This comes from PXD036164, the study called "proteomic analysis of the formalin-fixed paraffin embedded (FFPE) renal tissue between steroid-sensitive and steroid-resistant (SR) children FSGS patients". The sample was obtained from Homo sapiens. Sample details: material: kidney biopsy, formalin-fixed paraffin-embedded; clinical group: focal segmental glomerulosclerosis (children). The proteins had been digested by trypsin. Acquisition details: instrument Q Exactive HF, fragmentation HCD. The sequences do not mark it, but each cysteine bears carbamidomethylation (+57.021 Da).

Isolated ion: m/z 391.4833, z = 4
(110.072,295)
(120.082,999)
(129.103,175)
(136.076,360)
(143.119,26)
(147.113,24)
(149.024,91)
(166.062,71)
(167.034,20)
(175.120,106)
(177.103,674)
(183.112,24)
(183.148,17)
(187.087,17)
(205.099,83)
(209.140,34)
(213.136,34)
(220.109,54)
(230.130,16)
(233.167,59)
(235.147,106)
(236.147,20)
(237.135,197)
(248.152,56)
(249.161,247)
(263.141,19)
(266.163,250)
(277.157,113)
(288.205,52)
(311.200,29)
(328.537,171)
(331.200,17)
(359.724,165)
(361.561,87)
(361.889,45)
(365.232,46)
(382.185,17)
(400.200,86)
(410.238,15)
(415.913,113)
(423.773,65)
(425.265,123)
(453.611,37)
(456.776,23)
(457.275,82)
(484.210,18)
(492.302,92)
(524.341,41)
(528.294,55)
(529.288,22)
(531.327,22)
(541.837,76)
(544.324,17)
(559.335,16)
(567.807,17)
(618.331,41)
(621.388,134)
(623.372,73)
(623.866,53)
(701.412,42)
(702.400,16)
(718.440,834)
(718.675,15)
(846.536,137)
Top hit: GFIYVHKPPVHIR, 99%
Formula: C76H115N21O15
Precursor mass error: +10.2 ppm
Intensity explained: 84%
Bond coverage: 10 of 12
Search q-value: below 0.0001
Measured neutral mass: 1561.904 Da
Fragment assignments: immonium H 110.072, immonium F 120.082, immonium Y 136.076, y_1 175.120, a_2 177.103, b_2-H2O 187.087, b_2 205.099, internal VH-CO 209.140, y_3²⁺ 213.136, internal YV-CO 235.147, internal VH 237.135, internal IY-CO 249.161, internal YV 263.141, internal HK 266.163, internal IY 277.157, y_2 288.205, y_5²⁺ 311.200, y_8³⁺ 328.537, y_6²⁺ 359.724, y_9³⁺ 361.561, internal VHK 365.232, internal YVH 400.200, y_10³⁺ 415.913, y_7²⁺ 423.773, y_3 425.265, y_11³⁺ 453.611, y_8²⁺ 492.302, internal YVHK 528.294, y_9²⁺ 541.837, internal PPVHI 544.324, y_5 621.388, y_10²⁺ 623.372, y_6-NH3 701.412, y_6 718.440, y_7 846.536